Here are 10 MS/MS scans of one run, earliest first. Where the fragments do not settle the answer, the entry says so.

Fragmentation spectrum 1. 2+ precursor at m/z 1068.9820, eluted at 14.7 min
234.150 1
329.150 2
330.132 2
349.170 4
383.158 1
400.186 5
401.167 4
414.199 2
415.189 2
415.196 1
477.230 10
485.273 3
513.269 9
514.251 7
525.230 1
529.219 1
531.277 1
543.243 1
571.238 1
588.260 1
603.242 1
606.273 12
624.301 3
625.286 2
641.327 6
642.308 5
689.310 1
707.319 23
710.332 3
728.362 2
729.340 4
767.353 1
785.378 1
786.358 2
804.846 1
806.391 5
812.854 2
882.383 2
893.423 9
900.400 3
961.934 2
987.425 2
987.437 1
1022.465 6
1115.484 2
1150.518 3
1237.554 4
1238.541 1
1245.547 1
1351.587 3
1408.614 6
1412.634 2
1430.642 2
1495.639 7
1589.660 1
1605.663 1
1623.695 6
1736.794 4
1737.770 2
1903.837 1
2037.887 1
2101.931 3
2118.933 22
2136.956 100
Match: VDN[Deamidated]ALQSGNSQESVTEQDSK (95%)
PTMs: deamidation on N3; Mass error: +1.9 ppm; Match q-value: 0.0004
Interpreted peaks: b3 (330.132), y3 (349.170), b4-H2O (383.158), b4 (401.167), y4 (477.230), b5 (514.251), y5-H2O (588.260), y5 (606.273), b6-H2O (624.301), b6-NH3 (625.286), b6 (642.308), y6-H2O (689.310), y6 (707.319), b7 (729.340), b8 (786.358), y7 (806.391), b9-H2O (882.383), y8 (893.423), b9 (900.400), y18²⁺ (961.934), b10 (987.437), y9 (1022.465), b11 (1115.484), y10 (1150.518), y11 (1237.554), y12 (1351.587), y13 (1408.614), b14-H2O (1412.634), b14 (1430.642), y14 (1495.639), y15 (1623.695), y16 (1736.794), b18 (1903.837), y19 (2037.887), p (2136.956)

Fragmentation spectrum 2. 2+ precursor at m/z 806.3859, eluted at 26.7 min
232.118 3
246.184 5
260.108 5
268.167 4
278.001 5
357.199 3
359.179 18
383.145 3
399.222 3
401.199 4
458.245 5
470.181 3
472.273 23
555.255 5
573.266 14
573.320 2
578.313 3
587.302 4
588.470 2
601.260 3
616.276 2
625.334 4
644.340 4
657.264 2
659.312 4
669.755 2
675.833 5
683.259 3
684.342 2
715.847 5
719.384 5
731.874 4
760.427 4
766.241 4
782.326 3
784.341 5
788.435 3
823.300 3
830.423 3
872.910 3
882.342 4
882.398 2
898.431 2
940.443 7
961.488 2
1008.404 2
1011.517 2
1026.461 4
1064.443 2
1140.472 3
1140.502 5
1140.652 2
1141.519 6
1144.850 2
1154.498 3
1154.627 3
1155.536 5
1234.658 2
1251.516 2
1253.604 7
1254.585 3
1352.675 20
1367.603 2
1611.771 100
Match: C[Carbamidomethyl]VVVDVSHEDPEVK (99%)
PTMs: carbamidomethylation on C1; Mass error: -2.3 ppm; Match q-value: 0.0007
Interpreted peaks: y2 (246.184), b2 (260.108), b3 (359.179), b4 (458.245), y4 (472.273), b5-H2O (555.255), b5 (573.266), y5 (587.302), y8 (940.443), b10 (1140.502), y11 (1253.604), y12 (1352.675), p (1611.771)

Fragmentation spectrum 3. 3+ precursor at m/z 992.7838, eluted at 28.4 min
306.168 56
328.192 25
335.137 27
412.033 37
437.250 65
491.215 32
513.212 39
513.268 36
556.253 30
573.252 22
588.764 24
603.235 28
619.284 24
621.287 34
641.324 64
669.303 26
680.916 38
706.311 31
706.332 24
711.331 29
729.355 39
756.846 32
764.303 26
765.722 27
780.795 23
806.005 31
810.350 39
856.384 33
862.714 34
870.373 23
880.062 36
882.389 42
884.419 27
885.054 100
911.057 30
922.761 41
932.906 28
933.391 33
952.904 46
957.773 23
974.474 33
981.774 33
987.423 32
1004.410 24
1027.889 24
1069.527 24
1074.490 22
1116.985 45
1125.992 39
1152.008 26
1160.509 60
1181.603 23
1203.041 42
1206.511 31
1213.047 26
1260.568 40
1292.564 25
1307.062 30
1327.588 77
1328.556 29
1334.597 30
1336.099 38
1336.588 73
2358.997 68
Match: VDNALQSGNSQESVTEQDSKDSTYSLSS (90%)
PTMs: none; Mass error: +6.0 ppm; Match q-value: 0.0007
Interpreted peaks: y3 (306.168), b5 (513.268), y5 (556.253), b6 (641.324), b7-NH3 (711.331), b9-NH3 (882.389), y18-NH3²⁺ (987.423), y10 (1074.490), b21²⁺ (1116.985), b22-NH3²⁺ (1152.008), b22²⁺ (1160.509), b24²⁺ (1292.564), b25-NH3²⁺ (1327.588), b25²⁺ (1336.099)

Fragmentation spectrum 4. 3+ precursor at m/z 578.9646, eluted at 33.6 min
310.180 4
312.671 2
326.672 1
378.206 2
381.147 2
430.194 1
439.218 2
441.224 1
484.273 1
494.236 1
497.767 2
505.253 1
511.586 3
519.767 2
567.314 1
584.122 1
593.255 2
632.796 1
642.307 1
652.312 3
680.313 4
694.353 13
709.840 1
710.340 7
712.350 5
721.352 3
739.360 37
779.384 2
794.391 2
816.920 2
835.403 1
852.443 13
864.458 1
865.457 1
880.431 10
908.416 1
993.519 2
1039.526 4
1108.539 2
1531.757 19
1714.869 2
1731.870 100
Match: TNQGIPELNASSVGM[Oxidation]AK at M+2 (50%)
Interpreted peaks: y9 (880.431), y10 (993.519), b11-NH3 (1108.539)

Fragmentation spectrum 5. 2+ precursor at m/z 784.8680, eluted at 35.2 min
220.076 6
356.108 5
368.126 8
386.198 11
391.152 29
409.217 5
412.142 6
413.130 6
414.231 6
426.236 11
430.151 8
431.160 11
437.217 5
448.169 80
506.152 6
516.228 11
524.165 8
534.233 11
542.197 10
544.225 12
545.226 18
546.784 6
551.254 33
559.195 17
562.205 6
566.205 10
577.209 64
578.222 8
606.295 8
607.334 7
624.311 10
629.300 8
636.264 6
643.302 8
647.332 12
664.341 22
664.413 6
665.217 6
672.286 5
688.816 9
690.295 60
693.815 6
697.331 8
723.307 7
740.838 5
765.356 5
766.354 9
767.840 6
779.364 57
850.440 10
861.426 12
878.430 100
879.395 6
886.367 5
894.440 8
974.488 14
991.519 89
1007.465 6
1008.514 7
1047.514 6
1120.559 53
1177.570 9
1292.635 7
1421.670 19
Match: unassigned

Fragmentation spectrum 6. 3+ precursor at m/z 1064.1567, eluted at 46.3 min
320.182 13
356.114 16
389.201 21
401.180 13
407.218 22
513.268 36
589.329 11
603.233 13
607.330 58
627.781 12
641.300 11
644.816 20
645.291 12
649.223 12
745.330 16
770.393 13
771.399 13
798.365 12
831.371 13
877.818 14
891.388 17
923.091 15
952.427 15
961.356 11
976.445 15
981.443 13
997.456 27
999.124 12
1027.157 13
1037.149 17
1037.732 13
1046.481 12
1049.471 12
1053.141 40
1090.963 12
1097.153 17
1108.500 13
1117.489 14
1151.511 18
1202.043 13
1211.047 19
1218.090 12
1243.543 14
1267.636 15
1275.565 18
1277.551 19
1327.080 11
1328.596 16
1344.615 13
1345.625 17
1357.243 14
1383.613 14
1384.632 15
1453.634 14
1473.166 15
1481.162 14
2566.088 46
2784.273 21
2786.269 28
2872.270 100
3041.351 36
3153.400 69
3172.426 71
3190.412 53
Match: VDNALQSGNSQESVTEQDSKDSTYSLSSTL (90%)
PTMs: none; Mass error: +1.6 ppm; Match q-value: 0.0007
Interpreted peaks: y3 (320.182), y4-H2O (389.201), y4 (407.218), b5 (513.268), y6-H2O (589.329), y6 (607.330), y12²⁺ (644.816), y7 (770.393), b21-NH3²⁺ (1108.500), b22-H2O²⁺ (1151.511), b23-H2O²⁺ (1202.043), b23²⁺ (1211.047), b12 (1243.543), y24²⁺ (1275.565), b25-H2O²⁺ (1327.080), b26-H2O²⁺ (1383.613), b24-H2O (2566.088), b26 (2784.273), b29-H2O (3041.351)

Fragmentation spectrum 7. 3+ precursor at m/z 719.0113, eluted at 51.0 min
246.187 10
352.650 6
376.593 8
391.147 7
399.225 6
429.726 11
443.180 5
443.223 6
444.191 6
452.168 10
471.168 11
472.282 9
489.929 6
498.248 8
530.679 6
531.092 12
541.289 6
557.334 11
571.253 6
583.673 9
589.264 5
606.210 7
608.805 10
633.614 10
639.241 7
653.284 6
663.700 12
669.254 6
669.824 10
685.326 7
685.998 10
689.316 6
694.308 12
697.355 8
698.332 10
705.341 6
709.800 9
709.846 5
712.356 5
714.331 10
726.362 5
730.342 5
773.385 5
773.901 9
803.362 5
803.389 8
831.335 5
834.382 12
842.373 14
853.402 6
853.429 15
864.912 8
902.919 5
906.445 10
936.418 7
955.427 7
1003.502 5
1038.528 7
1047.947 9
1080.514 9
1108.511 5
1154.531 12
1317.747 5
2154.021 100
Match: TP[Oxidation]EVTC[Carbamidomethyl]VVVDVSHEDPEVK (35%)
Interpreted peaks: y4 (472.282), y18³⁺ (685.326), y6-H2O (698.332), y13²⁺ (726.362), b7 (803.362), b15²⁺ (842.373), y7 (853.402), y16²⁺ (906.445), b17²⁺ (955.427), y10 (1154.531)

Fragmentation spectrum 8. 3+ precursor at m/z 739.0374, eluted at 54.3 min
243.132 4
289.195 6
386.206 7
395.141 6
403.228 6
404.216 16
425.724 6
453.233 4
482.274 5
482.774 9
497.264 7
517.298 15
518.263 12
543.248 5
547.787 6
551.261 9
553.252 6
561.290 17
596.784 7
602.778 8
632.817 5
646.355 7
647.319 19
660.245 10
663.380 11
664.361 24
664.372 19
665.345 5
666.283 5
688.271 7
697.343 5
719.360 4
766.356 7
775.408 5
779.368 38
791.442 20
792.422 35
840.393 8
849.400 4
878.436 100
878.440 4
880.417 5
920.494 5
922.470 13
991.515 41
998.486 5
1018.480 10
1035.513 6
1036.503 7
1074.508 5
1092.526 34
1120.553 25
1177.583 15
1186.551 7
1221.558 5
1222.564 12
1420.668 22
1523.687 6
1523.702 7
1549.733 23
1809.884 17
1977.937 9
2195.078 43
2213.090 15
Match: RDHPC[Carbamidomethyl]LQAPELDEHLVER at M+1 (35%); else VAAASRNHNFNTARHWSM[Oxidation]K at M+1 (15%)
More than one sequence is compatible with the scan.
Interpreted peaks under the best match: y3-NH3 (386.206), y3 (403.228), y9-H2O²⁺ (561.290), b10²⁺ (602.778), b5 (666.283), b6 (779.368), y7-NH3 (880.417), b10-H2O (1186.551)

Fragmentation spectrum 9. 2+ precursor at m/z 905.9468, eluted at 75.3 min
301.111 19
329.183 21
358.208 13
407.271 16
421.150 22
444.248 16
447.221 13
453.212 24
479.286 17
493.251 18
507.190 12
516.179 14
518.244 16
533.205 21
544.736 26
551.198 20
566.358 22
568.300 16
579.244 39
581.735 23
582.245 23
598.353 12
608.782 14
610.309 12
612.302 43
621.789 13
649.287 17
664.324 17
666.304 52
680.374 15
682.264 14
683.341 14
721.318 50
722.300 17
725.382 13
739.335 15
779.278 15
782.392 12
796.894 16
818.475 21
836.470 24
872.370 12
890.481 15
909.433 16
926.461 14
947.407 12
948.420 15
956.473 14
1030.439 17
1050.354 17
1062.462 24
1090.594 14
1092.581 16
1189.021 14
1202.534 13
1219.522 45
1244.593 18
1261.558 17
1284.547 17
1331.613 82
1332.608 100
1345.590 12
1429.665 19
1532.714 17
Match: AVTGYNDPETGNIISLF (80%)
Interpreted peaks: b4 (329.183), y4 (479.286), PETGNI internal (612.302), b7 (721.318), b9 (947.407), b10-H2O (1030.439), y10 (1090.594), b12 (1219.522), b13 (1332.608), b15 (1532.714)

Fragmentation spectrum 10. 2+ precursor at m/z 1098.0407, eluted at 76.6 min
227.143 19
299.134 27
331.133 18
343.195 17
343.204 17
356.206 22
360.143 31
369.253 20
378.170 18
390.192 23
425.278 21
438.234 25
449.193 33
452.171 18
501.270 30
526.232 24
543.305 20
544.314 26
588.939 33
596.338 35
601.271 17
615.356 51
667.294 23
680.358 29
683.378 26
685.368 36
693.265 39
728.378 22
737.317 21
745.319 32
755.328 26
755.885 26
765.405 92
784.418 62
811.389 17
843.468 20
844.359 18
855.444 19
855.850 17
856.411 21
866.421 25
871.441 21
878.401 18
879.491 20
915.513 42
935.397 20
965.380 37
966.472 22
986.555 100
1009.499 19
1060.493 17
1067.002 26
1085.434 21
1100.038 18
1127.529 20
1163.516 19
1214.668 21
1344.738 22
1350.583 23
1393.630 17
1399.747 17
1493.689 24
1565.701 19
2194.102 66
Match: ASGATILSTLANLEGEETFEAA (85%)
PTMs: none; Mass error: +1.2 ppm; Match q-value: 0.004
Interpreted peaks: EET internal (360.143), b6 (501.270), b7-H2O (596.338), y6 (667.294), b8-H2O (683.378), b9-H2O (784.418), b10 (915.513), b11 (986.555), y13 (1393.630), b15 (1399.747)

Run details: Enzyme: trypsin. Spectra were acquired on Q Exactive.